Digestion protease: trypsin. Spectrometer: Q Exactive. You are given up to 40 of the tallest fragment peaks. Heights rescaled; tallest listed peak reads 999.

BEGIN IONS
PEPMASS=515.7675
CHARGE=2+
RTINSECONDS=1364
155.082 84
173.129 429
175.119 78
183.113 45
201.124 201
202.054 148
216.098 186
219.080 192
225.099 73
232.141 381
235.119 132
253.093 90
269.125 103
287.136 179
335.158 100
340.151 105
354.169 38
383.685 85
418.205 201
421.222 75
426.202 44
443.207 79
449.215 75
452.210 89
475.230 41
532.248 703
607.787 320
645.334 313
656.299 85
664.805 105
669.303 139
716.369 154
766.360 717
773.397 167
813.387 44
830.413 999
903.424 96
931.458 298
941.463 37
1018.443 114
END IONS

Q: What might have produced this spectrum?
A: VTGGAINGEGR
Posterior probability: 0.99

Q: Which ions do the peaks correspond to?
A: 173.13: a2, 175.12: y1, 183.11: b2-18, 201.12: b2, 216.10: internal TGG, 232.14: y2, 287.14: internal TGGA, 418.21: y4, 532.25: y5, 645.33: y6, 716.37: y7, 773.40: y8, 813.39: y9-17, 830.41: y9, 931.46: y10

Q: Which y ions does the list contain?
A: y1, y2, y4, y5, y6, y7, y8, y9 and y10.

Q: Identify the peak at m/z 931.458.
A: The signal at m/z 931.458 corresponds to y10, namely the last 10 residues (TGGAINGEGR), charge 1+.

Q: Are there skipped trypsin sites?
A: No site was missed.